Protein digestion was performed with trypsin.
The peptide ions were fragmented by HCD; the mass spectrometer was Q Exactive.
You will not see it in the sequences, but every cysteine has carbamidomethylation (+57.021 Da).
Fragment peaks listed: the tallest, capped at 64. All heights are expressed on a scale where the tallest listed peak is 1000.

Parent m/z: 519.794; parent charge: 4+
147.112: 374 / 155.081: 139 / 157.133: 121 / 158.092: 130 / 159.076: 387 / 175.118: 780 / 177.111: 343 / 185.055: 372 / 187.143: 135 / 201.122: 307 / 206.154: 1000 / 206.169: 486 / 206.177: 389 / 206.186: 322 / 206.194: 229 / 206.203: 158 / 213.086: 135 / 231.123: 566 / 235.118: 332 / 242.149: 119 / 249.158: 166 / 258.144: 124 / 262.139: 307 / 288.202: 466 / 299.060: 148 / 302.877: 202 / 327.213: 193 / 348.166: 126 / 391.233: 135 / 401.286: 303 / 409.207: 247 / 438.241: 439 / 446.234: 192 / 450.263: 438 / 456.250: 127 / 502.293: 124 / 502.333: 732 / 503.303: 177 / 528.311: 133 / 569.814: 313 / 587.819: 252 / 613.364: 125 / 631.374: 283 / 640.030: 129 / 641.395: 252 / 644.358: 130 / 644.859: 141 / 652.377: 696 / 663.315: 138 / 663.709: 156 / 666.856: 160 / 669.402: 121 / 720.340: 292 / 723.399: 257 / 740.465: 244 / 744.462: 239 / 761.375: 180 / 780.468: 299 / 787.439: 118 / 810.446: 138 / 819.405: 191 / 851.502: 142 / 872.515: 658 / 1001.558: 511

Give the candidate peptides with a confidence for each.
* SALGRPLDKHEGALETLLR	near certain, 99%

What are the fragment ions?
175.12 → y1
288.20 → y2
401.29 → y3
502.33 → y4
631.37 → y5
744.46 → y6
872.52 → y8
1001.56 → y9
569.81 → y10^2+
640.03 → y17^3+
663.71 → y18^3+
159.08 → b2
810.45 → b8
666.86 → b13^2+
723.40 → b14^2+
158.09 → y1-NH3
613.36 → y5-H2O
787.44 → y14-H2O^2+
242.15 → internal ALG
327.21 → internal LGR

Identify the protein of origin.
Programmed cell death 6-interacting protein (Pdcd6ip, Q9WU78), residues 52 to 70.